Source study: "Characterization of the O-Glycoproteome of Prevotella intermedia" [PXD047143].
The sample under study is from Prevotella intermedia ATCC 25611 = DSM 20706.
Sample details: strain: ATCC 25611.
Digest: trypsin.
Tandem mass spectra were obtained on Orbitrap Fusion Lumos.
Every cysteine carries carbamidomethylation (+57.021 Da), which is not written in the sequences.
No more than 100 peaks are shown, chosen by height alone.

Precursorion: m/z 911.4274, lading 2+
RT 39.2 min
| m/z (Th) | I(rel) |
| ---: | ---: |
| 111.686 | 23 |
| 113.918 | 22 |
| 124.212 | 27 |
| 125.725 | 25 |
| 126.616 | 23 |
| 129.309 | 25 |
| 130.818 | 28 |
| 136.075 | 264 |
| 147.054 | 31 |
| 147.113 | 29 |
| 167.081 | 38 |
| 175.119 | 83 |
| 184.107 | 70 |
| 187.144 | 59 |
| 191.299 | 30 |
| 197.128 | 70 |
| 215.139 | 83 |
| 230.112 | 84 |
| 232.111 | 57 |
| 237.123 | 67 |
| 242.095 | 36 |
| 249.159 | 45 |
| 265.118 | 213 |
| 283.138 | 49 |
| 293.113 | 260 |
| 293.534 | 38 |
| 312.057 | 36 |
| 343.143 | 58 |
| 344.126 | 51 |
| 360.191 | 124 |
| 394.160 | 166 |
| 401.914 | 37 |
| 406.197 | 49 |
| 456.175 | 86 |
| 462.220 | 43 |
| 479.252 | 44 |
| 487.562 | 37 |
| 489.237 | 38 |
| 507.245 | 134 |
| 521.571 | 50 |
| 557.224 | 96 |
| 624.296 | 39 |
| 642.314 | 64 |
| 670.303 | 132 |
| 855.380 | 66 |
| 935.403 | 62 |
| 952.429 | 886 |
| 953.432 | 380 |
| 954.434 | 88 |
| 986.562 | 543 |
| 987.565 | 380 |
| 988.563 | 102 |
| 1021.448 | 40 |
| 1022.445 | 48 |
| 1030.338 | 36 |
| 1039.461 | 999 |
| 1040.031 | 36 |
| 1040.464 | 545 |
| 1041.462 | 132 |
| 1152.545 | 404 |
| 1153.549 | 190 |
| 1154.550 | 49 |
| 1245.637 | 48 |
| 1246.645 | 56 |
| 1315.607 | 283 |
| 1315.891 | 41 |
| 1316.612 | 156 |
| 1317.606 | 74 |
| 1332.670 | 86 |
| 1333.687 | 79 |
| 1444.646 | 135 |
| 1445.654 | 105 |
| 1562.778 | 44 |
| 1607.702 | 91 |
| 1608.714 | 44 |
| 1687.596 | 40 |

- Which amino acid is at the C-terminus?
  The residue is arginine (R).

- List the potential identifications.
  ITYEYISPGQSYNMR (99%)

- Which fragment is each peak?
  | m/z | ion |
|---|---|
| 136.075 | imm Y |
| 175.119 | y1 |
| 187.144 | a2 |
| 197.128 | b2-H2O |
| 215.139 | b2 |
| 237.123 | int. TY-CO |
| 265.118 | int. TY |
| 283.138 | int. PGQ |
| 293.113 | int. YE |
| 360.191 | b3-H2O |
| 394.160 | int. TYE |
| 406.197 | int. EYI |
| 456.175 | int. YEY |
| 479.252 | a4 |
| 489.237 | b4-H2O |
| 507.245 | b4 |
| 557.224 | int. TYEY |
| 642.314 | a5 |
| 670.303 | b5 |
| 855.380 | y7 |
| 935.403 | y8-NH3 |
| 952.429 | y8 |
| 953.432 | y8 isotope |
| 954.434 | y8 2nd isotope |
| 1021.448 | y9-H2O |
| 1022.445 | y9-H2O isotope |
| 1039.461 | y9 |
| 1040.464 | y9 isotope |
| 1041.462 | y9 2nd isotope |
| 1315.607 | y11 |
| 1316.612 | y11 isotope |
| 1317.606 | y11 2nd isotope |
| 1444.646 | y12 |
| 1445.654 | y12 isotope |
| 1607.702 | y13 |
| 1608.714 | y13 isotope |